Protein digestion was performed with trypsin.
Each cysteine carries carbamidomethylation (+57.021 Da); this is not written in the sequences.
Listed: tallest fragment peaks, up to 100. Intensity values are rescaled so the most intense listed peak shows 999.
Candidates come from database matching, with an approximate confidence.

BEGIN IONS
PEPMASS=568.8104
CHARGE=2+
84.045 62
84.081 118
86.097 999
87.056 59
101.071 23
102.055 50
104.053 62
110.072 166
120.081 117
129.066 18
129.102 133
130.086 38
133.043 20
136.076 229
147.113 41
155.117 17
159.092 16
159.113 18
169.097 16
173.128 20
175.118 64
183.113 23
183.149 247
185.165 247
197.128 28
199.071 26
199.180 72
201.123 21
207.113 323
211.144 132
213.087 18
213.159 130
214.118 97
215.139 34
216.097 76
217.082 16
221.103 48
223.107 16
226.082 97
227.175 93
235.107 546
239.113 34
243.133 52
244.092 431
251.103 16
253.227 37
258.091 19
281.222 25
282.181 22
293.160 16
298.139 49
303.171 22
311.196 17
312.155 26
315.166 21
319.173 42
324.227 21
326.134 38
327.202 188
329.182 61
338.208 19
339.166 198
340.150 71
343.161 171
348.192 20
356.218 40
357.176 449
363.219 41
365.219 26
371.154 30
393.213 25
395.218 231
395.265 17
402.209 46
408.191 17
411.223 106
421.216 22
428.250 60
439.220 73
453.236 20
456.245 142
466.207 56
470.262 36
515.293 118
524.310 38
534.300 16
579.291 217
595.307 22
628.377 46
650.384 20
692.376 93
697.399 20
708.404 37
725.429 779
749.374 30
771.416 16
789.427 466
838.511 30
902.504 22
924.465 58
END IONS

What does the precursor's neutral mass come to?
Neutral mass: 1135.606 Da; formula: (m/z − 1.00728) × 2.

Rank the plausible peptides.
1. YAIPIIM[Oxidation]SGR [firm, 99%]

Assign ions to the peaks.
86.097 immonium L/I
104.053 immonium M
136.076 immonium Y
175.118 y1
207.113 a2
235.107 b2
282.181 internal-AIP
319.173 y3
324.227 internal-IPI
348.192 b3
363.219 y7-CH4SO++
395.218 y7++
395.265 internal-AIPI
402.209 y4-CH4SO
466.207 y4
515.293 y5-CH4SO
579.291 y5
628.377 y6-CH4SO
692.376 y6
725.429 y7-CH4SO
771.416 y7-H2O
789.427 y7
838.511 y8-CH4SO
902.504 y8